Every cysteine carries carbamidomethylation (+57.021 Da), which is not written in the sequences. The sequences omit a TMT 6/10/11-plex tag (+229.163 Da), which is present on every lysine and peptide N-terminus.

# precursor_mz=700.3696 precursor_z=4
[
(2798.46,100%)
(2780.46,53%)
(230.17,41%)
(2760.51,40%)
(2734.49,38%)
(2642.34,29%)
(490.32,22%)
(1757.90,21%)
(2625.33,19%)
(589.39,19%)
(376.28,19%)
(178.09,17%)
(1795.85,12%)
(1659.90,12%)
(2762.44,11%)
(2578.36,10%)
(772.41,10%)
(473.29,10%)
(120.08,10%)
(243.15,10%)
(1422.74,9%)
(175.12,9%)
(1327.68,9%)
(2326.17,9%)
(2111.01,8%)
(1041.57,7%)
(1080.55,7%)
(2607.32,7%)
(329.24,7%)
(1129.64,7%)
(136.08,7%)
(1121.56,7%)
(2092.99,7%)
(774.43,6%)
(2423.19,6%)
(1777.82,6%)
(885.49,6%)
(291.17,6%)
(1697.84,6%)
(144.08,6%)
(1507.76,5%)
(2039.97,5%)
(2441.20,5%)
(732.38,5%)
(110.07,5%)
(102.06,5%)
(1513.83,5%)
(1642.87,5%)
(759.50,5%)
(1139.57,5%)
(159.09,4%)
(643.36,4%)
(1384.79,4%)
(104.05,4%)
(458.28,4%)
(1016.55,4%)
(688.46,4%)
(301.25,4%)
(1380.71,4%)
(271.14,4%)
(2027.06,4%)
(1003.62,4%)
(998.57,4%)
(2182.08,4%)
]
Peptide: VEGQELLVMREEDIMAVVNK plus a potassium ion in place of a proton (+37.956 Da), site not determined [0.90]
Measured neutral mass: 2797.449 Da
Matched peaks:
[
(2798.46,100%) [prec]
(2780.46,53%) [n/a]
(230.17,41%) [tag ion]
(2760.51,40%) [n/a]
(2734.49,38%) [n/a]
(2642.34,29%) [n/a]
(490.32,22%) [y2]
(1757.90,21%) [n/a]
(2625.33,19%) [n/a]
(589.39,19%) [y3]
(376.28,19%) [y1]
(178.09,17%) [n/a]
(1795.85,12%) [b13]
(1659.90,12%) [n/a]
(2762.44,11%) [n/a]
(2578.36,10%) [n/a]
(772.41,10%) [b5]
(473.29,10%) [y2-NH3]
(120.08,10%) [n/a]
(243.15,10%) [n/a]
(1422.74,9%) [n/a]
(175.12,9%) [n/a]
(1327.68,9%) [n/a]
(2326.17,9%) [n/a]
(2111.01,8%) [b16]
(1041.57,7%) [n/a]
(1080.55,7%) [n/a]
(2607.32,7%) [n/a]
(329.24,7%) [b1]
(1129.64,7%) [n/a]
(136.08,7%) [n/a]
(1121.56,7%) [n/a]
(2092.99,7%) [b16-H2O]
(774.43,6%) [n/a]
(2423.19,6%) [b19]
(1777.82,6%) [n/a]
(885.49,6%) [b6]
(291.17,6%) [n/a]
(1697.84,6%) [n/a]
(144.08,6%) [n/a]
(1507.76,5%) [n/a]
(2039.97,5%) [b15]
(2441.20,5%) [n/a]
(732.38,5%) [n/a]
(110.07,5%) [n/a]
(102.06,5%) [imm(E)]
(1513.83,5%) [b11]
(1642.87,5%) [b12]
(759.50,5%) [y5]
(1139.57,5%) [y8-NH3]
(159.09,4%) [n/a]
(643.36,4%) [b4]
(1384.79,4%) [b10]
(104.05,4%) [imm(M)]
(458.28,4%) [b2]
(1016.55,4%) [n/a]
(688.46,4%) [y4]
(301.25,4%) [a1]
(1380.71,4%) [n/a]
(271.14,4%) [n/a]
(2027.06,4%) [y15]
(1003.62,4%) [y7]
(998.57,4%) [b7]
(2182.08,4%) [n/a]
]

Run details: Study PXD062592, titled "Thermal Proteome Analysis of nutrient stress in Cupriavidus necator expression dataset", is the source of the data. Taxon: Cupriavidus necator H16. Recorded for this sample: strain: H16; material: cells. Protease: trypsin. The measurements were made on Q Exactive. The peak lists were processed by MaxQuant, which moves fragments of known charge to their 1+ m/z.